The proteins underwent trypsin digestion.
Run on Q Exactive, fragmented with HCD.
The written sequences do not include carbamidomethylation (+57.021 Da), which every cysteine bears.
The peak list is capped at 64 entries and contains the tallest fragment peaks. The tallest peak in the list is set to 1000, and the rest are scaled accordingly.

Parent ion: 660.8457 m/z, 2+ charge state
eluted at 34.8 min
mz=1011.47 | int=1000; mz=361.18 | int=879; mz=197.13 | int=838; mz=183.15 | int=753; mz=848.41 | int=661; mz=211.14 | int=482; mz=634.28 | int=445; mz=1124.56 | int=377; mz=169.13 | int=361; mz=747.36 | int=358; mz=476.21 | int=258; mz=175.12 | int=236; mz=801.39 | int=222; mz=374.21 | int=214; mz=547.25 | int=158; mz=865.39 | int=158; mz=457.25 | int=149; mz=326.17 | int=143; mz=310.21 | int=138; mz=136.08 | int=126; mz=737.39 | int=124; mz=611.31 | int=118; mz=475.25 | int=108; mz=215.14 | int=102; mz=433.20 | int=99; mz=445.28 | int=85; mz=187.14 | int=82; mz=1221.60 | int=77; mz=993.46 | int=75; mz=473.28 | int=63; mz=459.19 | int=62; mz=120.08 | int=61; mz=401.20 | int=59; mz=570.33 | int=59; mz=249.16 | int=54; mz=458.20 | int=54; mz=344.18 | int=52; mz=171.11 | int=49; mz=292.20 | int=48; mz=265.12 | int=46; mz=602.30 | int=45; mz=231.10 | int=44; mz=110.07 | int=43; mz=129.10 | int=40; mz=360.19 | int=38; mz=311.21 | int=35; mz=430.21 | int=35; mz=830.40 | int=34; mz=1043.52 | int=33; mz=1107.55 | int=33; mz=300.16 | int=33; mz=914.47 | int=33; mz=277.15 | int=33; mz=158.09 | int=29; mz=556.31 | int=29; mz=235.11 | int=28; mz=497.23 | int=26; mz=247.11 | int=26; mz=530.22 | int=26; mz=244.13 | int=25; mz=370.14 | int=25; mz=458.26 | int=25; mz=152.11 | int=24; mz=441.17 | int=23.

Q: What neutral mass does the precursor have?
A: It comes to 1319.677 Da, via (m/z − 1.00728) × 2.

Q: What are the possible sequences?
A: VPIYTLSAN[Deamidated]GER
ID confidence: 99%
Other possibilities: none close

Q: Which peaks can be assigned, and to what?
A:
y9	1011.47
y3	361.18
b2	197.13
int(PI-CO)	183.15
y8	848.41
int(PI)	211.14
y6	634.28
y10	1124.56
a2	169.13
y7	747.36
y4	476.21
y1	175.12
int(PIY)	374.21
y5	547.25
b3	310.21
imm. Y	136.08
y11(2+)	611.31
int(PIYT)	475.25
int(TL)	215.14
a4	445.28
int(TL-CO)	187.14
y9-H2O	993.46
b4	473.28
y4-NH3	459.19
int(IY-CO)	249.16
y4-H2O	458.20
b3-H2O	292.20
int(YT)	265.12
y11-H2O(2+)	602.30
y8-H2O	830.40
int(IY)	277.15
y1-NH3	158.09
b5-H2O	556.31
y9-H2O(2+)	497.23
int(YT-H2O)	247.11
y5-NH3	530.22

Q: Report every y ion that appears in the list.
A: y1, y3, y4, y5, y6, y7, y8, y9, y10 and y11.

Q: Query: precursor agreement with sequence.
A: The theoretical value, m/z 660.8433, yields a relative error of +3.6 ppm.

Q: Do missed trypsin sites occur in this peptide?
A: Zero.

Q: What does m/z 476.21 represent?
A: That peak, m/z 476.21, is y4: the last 4 residues (NGER), charge 1+.